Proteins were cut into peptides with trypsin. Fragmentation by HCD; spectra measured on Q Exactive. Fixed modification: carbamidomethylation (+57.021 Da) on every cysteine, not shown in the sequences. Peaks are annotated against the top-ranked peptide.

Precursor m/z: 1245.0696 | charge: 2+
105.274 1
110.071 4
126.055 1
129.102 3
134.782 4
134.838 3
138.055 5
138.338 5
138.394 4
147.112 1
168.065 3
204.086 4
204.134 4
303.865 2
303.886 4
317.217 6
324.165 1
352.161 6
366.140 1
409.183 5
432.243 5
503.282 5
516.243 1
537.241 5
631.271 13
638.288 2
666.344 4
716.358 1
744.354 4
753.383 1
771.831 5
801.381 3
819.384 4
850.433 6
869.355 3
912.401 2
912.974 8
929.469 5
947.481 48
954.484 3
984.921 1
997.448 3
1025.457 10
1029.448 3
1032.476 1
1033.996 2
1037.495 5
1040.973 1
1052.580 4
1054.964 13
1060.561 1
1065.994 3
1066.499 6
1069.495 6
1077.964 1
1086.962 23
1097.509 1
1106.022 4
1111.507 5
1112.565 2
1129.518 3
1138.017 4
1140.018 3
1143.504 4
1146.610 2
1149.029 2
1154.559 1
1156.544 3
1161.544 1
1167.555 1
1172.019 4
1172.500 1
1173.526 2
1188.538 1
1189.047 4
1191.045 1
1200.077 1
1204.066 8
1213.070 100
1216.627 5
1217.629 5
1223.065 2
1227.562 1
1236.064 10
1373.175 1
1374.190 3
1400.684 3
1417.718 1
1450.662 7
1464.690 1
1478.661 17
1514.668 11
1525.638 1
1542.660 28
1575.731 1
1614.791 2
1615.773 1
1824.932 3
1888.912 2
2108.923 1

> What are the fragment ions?
147.112: y1, 204.134: y2, 317.217: y3, 432.243: y4, 503.282: y5, 666.344: y6, 753.383: y7, 850.433: y8, 947.481: y9, 1060.561: y10, 1464.690: y13, 1040.973: y18++, 1069.495: y19++, 1138.017: y20++, 1188.538: y21++, 352.161: b3, 409.183: b4, 537.241: b5, 638.288: b6, 869.355: b8, 1025.457: b9, 1542.660: b13, 771.831: b13++, 912.401: b16++, 1029.448: b18++, 1086.962: b19++, 1143.504: b20++, 1172.019: b21++, 129.102: y1-H2O, 929.469: y9-H2O, 1400.684: y13-CH4SO, 1032.476: y18-NH3++, 1037.495: y19-CH4SO++, 1106.022: y20-CH4SO++, 1129.518: y20-NH3++, 1156.544: y21-CH4SO++, 1478.661: b13-CH4SO, 1525.638: b13-NH3, 984.921: b17-H2O++, 2108.923: b19-CH4SO, 1077.964: b19-H2O++, 324.165: a3, 1514.668: a13, 1213.070: parent-CH4SO++, 1236.064: parent-H2O++, 516.243: internal-PPSYA, 631.271: internal-PPSYAD, 110.071: immonium H

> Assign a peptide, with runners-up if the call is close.
[Acetyl]-ATHGQTCARPM[Oxidation]CIPPSYADLGK
ID confidence: confident, 99%

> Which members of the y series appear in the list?
y1, y2, y3, y4, y5, y6, y7, y8, y9, y10, y13, y18, y19, y20 and y21.